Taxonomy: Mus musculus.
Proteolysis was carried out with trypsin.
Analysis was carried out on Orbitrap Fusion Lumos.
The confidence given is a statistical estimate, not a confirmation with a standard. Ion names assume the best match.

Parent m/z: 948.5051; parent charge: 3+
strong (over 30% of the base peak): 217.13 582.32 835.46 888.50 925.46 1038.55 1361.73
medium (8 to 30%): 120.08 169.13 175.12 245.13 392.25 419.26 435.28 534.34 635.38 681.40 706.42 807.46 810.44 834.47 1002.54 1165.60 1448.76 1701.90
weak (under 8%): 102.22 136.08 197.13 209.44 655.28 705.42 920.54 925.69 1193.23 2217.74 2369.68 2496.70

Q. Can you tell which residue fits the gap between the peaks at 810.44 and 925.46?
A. The two peaks differ by 115.02; this matches aspartate (D), residue mass 115.03.

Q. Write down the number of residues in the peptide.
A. Number of residues: 21.

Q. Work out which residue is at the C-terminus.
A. Arginine, i.e. R.

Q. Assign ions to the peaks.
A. 175.12 is y1; 435.28 is y3; 534.34 is y4; 888.50 is y7; 1002.54 is y8; 1165.60 is y9; 1361.73 is y11; 1448.76 is y12; 419.26 is b1; 582.32 is b2; 681.40 is b3; 810.44 is b4; 925.46 is b5; 1038.55 is b6; 169.13 is PV-CO internal; 197.13 is PV internal; 217.13 is PF-CO internal; 245.13 is PF internal; 120.08 is Imm-F; 136.08 is Imm-Y

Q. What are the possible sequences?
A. (tmtpro)-NYVEDIPFLSPVYNPQEVFIR
Estimated confidence: 99%

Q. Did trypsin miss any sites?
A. None were missed.

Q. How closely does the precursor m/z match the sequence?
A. Compared with the calculated m/z (948.5028), the error amounts to +2.4 ppm.